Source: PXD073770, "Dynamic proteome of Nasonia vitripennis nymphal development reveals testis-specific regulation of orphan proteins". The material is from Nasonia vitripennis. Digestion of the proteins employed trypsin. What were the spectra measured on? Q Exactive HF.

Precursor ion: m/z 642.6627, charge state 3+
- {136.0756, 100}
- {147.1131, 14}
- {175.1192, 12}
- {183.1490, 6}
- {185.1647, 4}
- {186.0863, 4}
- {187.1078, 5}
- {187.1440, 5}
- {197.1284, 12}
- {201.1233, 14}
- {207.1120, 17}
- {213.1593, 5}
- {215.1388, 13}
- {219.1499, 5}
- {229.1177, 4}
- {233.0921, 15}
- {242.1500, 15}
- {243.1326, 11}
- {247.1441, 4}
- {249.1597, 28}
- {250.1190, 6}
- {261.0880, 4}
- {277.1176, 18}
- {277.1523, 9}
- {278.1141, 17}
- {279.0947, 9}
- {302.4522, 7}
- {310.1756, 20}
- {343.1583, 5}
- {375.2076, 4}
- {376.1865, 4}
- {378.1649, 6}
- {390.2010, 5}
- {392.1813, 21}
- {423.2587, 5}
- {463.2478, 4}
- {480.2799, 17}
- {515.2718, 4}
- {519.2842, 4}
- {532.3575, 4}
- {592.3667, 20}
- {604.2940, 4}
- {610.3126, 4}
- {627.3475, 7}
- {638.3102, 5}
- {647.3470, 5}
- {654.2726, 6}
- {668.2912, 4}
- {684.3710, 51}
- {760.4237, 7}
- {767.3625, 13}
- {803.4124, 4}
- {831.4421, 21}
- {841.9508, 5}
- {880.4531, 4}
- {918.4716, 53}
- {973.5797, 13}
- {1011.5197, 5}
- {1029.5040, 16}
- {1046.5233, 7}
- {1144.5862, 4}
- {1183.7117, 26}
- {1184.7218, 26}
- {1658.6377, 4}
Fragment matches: 147.1131 -> y1 +K | 310.1756 -> y2 +Y | 423.2587 -> y3 +L | 480.2799 -> y4 +G | 627.3475 -> y5 +F | 684.3710 -> y6 +G | 831.4421 -> y7 +F | 918.4716 -> y8 +S | 1046.5233 -> y9 +Q | 277.1523 -> b2 +IY | 392.1813 -> b3 +D | 638.3102 -> b5 +VF | 767.3625 -> b6 +E | 880.4531 -> b7 +L | 463.2478 -> y4-NH3 | 610.3126 -> y5-NH3 | 1029.5040 -> y9-NH3 | 249.1597 -> a2 | 215.1388 -> EL-CO internal | 219.1499 -> VF-CO internal | 242.1500 -> LQ internal | 243.1326 -> EL internal | 247.1441 -> VF internal | 277.1176 -> FE internal | 279.0947 -> YD internal | 376.1865 -> VFE internal | 378.1649 -> YDV internal | 390.2010 -> FEL internal | 136.0756 -> imm Y
Shortlist: {"IYDVFELQSFGFGLYK": "confident, 99%"}
Modifications: none; Explained intensity: 63%; Bond coverage: 13 of 15; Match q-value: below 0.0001; Measured neutral mass: 1924.966 Da; Order taken from the database: I1-Y2, V4-F5